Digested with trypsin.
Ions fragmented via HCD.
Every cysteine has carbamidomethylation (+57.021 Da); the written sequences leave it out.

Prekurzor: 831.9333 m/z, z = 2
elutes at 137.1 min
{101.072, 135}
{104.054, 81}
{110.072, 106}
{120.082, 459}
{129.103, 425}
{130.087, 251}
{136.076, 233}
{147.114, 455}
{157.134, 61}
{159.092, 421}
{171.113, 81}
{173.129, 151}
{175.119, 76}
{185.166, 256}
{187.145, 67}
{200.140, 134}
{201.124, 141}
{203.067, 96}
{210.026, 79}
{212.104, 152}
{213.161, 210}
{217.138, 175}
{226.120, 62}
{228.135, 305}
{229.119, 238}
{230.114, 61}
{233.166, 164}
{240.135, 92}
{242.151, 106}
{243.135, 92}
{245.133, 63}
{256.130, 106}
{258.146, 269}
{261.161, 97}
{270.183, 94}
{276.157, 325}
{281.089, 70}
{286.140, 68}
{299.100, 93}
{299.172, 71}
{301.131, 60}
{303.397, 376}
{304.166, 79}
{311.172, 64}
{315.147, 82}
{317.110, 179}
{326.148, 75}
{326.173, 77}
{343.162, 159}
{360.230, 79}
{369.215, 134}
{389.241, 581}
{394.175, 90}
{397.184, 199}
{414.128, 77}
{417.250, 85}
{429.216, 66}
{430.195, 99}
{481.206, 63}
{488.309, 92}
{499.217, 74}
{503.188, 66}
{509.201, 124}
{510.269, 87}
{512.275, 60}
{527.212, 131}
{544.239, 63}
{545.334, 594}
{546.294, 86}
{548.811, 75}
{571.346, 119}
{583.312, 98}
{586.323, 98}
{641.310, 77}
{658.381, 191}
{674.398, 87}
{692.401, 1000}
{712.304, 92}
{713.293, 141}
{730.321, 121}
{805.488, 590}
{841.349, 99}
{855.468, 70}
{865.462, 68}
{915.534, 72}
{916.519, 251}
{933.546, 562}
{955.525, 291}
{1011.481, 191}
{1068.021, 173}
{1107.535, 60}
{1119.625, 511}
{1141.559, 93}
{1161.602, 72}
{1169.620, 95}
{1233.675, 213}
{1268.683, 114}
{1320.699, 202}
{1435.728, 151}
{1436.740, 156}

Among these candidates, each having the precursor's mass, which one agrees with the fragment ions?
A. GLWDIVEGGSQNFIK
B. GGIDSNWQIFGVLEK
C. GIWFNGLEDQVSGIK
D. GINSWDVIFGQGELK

B (GGIDSNWQIFGVLEK).

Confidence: secure
Annotation: y1 = 147.11; y2 = 276.16; y3 = 389.24; y4 = 488.31; y5 = 545.33; y6 = 692.40; y7 = 805.49; y8 = 933.55; y9 = 1119.63; y10 = 1233.68; y11 = 1320.70; y12 = 1435.73; b3 = 228.14; b4 = 343.16; b5 = 430.20; b6 = 544.24; b7 = 730.32; y1-18 = 129.10; y1-17 = 130.09; y2-18 = 258.15; y8-18 = 915.53; y8-17 = 916.52; b6-17 = 527.21; b7-18 = 712.30; b7-17 = 713.29; b8-17 = 841.35; a3 = 200.14; int GI = 171.11; int VL-28 = 185.17; int ID-28 = 201.12; int DS = 203.07; int VL = 213.16; int ID = 229.12; int IF-28 = 233.17; int QI = 242.15; int LE = 243.14; int IF = 261.16; int GVL = 270.18; int GID = 286.14; int DSN-18 = 299.10; int NW = 301.13; int FGV = 304.17; int WQ = 315.15; int DSN = 317.11; int IFGV = 417.25; int DSNW = 503.19; imm(Q) = 101.07; imm(F) = 120.08; imm(W) = 159.09; y12 M+1 = 1436.74